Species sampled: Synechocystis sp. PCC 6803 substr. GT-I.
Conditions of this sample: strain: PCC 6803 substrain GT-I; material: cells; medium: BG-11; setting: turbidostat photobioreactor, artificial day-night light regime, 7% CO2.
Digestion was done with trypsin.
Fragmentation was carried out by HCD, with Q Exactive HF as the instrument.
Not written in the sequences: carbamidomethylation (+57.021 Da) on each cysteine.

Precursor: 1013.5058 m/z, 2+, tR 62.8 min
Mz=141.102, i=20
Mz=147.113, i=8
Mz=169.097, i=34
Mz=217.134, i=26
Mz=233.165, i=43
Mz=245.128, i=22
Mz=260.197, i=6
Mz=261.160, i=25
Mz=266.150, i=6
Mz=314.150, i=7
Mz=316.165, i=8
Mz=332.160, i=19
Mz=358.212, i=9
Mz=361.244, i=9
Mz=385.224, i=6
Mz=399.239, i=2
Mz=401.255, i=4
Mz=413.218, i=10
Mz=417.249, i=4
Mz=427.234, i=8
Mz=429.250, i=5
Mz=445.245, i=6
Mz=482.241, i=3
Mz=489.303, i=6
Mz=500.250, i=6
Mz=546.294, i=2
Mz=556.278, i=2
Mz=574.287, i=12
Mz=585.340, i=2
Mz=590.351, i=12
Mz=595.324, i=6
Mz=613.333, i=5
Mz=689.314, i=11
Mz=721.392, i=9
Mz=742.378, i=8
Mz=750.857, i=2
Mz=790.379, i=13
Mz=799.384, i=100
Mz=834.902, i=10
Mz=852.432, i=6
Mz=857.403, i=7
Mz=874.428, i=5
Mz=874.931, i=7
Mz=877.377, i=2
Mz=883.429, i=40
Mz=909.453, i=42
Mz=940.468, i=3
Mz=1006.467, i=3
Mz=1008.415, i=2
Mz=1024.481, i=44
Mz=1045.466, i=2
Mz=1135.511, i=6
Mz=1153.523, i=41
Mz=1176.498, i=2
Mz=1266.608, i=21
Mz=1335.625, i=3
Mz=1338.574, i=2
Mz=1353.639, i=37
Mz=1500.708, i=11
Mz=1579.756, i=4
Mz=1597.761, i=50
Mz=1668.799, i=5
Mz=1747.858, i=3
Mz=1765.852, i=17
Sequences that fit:
1. FIPAPFSLEN[Deamidated]GMMTQTLK (confidence 0.99)
Modified residues: deamidation on N10; Calculated mass: 2024.9951 Da; Precursor mass error: +0.9 ppm; Backbone bonds with an ion: 16 of 17; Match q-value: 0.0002; Order not fixed by the main ion series: F1-I2
Peak annotations: 141.10 is int. PA-CO; 147.11 is y(1); 169.10 is int. PA; 217.13 is int. PF-CO; 233.17 is a(2); 245.13 is int. PF; 260.20 is y(2); 261.16 is b(2); 266.15 is int. PAP; 314.15 is int. PFS-H2O; 316.17 is int. APF; 332.16 is int. PFS; 358.21 is b(3); 361.24 is y(3); 401.26 is a(4); 413.22 is int. PAPF; 429.25 is b(4); 445.25 is int. PFSL; 489.30 is y(4); 500.25 is int. PAPFS; 574.29 is int. PFSLE; 590.35 is y(5); 613.33 is int. PAPFSL; 689.31 is int. PFSLEN[Deamidated]; 721.39 is y(6); 750.86 is y(13)²⁺; 790.38 is y(14)-H2O²⁺; 799.38 is y(14)²⁺; 834.90 is y(15)²⁺; 852.43 is y(7); 874.43 is y(16)-H2O²⁺; 874.93 is y(16)-H2O²⁺ M+1; 883.43 is y(16)²⁺; 909.45 is y(8); 1006.47 is y(9)-H2O; 1024.48 is y(9); 1135.51 is y(10)-H2O; 1153.52 is y(10); 1266.61 is y(11); 1335.63 is y(12)-H2O; 1353.64 is y(12); 1500.71 is y(13); 1579.76 is y(14)-H2O; 1597.76 is y(14); 1668.80 is y(15); 1765.85 is y(16)